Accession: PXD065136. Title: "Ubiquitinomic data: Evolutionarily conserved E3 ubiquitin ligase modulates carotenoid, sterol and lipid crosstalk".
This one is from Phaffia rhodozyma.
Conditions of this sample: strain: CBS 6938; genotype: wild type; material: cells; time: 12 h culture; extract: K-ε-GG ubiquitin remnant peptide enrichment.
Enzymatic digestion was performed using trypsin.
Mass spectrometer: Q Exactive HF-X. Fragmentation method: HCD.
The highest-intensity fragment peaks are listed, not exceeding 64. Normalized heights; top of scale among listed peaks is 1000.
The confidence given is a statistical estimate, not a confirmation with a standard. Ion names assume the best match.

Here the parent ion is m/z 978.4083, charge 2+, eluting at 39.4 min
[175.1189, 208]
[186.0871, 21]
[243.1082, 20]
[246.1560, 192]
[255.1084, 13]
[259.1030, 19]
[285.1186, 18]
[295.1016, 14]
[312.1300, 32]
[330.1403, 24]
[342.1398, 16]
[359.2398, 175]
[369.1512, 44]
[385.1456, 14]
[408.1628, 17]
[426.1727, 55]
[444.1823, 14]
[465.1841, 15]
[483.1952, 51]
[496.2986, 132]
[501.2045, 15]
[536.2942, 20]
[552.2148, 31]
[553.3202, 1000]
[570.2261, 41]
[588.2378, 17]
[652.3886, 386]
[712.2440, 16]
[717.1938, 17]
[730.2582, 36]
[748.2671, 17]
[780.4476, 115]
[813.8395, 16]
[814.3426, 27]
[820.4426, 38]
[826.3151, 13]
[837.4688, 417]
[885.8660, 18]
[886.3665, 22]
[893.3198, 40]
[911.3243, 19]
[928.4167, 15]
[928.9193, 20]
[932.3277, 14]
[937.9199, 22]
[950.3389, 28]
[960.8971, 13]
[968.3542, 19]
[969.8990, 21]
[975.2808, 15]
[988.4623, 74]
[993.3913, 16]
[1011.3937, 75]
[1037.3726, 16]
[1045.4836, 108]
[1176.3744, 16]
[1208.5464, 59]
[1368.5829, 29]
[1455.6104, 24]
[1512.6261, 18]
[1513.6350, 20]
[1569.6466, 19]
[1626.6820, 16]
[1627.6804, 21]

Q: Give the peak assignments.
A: {"175.12": "y1", "246.16": "y2", "359.24": "y3", "496.30": "y4", "553.32": "y5", "652.39": "y6", "780.45": "y7", "837.47": "y8", "988.46": "y9", "1045.48": "y10", "1208.55": "y11", "1368.58": "y12", "1455.61": "y13", "1512.63": "y14", "1569.65": "y15", "1626.68": "y16", "813.84": "y16(2+)", "885.87": "y18(2+)", "186.09": "b3", "243.11": "b4", "330.14": "b5", "444.18": "b7", "501.20": "b8", "588.24": "b9", "748.27": "b10", "911.32": "b11", "968.35": "b12", "1176.37": "b14", "536.29": "y5-NH3", "820.44": "y8-NH3", "312.13": "b5-H2O", "369.15": "b6-H2O", "426.17": "b7-H2O", "483.20": "b8-H2O", "570.23": "b9-H2O", "730.26": "b10-H2O", "893.32": "b11-H2O", "950.34": "b12-H2O", "969.90": "precursor-NH3(2+)", "259.10": "int(GSGG)", "814.34": "y16(2+)+i", "886.37": "y18(2+)+i", "1513.64": "y14+i", "1627.68": "y16+i"}

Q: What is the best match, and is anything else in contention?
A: GGAGSGGGSC(+57.02)YGC(+47.98)GQVGHLAR
Confidence: good

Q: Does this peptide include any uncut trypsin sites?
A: The peptide contains none.